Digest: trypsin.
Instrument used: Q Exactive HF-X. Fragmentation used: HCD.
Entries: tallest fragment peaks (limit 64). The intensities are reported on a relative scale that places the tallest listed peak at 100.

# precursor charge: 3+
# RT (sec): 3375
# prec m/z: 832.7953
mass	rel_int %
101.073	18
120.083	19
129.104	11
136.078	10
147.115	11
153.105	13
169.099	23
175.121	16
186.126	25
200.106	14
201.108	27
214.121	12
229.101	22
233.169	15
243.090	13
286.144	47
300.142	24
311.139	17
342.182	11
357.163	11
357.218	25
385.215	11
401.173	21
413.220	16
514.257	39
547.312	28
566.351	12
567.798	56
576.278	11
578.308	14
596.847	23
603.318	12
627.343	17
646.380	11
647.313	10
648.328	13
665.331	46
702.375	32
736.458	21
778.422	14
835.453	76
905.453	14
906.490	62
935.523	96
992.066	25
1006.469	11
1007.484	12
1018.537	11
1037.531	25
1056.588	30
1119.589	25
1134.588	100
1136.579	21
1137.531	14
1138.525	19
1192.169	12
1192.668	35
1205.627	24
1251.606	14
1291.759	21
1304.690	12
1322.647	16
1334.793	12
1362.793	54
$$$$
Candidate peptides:
#1 IGDVEIPNRVVVAPMAGISNAAFR: secure, 99%
PTMs: none | Elemental formula: C110H182N32O32S | Calculated monoisotopic mass: 2495.3319 Da | Explained intensity: 66% | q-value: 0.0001 | Neutral mass: 2495.364 Da | Order not fixed by the main ion series: I1-D3, P7-V10, G17-S19, N20-F23
Annotation: 1134.588 [y(11)] | 935.523 [y(18)++] | 835.453 [y(8)] | 906.490 [y(9)] | 567.798 [y(11)++] | 1362.793 [b(13)] | 286.144 [b(3)] | 514.257 [b(5)] | 1056.588 [y(20)++] | 547.312 [b(10)++] | 201.108 [internal-PM-CO] | 992.066 [y(19)++] | 1037.531 [y(10)] | 357.218 [a(4)] | 300.142 [internal-APM] | 1205.627 [y(12)] | 596.847 [b(11)++] | 169.099 [internal-AP] | 229.101 [internal-PM] | 1291.759 [b(12)] | 401.173 [internal-GDVE] | 120.083 [imm. F] | 627.343 [b(6)] | 175.121 [y(1)] | 578.308 [y(5)] | 153.105 [b(2)-H2O] | 603.318 [y(12)++] | 1304.690 [y(13)] | 1334.793 [a(13)] | 566.351 [internal-PNRVV] | 357.163 [internal-PMAG] | 385.215 [b(4)] | 646.380 [b(12)++]